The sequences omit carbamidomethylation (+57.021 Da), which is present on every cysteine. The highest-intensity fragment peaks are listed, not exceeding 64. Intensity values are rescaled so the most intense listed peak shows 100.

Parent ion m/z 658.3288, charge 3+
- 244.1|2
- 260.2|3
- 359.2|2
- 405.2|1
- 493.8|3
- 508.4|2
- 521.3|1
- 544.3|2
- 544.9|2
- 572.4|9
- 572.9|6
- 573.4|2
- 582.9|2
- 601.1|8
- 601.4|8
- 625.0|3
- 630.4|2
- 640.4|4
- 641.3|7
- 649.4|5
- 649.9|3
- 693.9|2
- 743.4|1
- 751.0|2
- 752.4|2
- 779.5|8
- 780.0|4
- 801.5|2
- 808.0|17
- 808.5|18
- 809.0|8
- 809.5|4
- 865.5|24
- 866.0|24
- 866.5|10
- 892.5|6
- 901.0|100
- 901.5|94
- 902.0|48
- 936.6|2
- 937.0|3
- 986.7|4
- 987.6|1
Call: TAADGGNQDAREWLLDLK, high
Modified residues: none; Molecular formula: C84H133N25O30; Calculated monoisotopic mass: 1971.9650 Da; Mass error: -0.2 ppm; Explained intensity: 38%; Bonds covered: 8 of 17; Precursor neutral mass: 1971.965 Da; Residues whose order the peaks leave open: G6-D9, A10-W13, L14-D16, L17-K18
Annotated peaks: 260.2 = y2 | 359.2 = b4 | 572.4 = y9++ | 601.4 = y5 | 779.5 = y13++ | 808.0 = y14++ | 865.5 = y15++ | 901.0 = y16++ | 936.6 = y17++

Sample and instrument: Sample organism: Acidithiobacillus caldus. Recorded for this sample: material: planktonic cells. The peptides result from digestion with trypsin. Instrument = LTQ Orbitrap Elite. Low-resolution MS/MS; allow 0.5 m/z on fragment masses.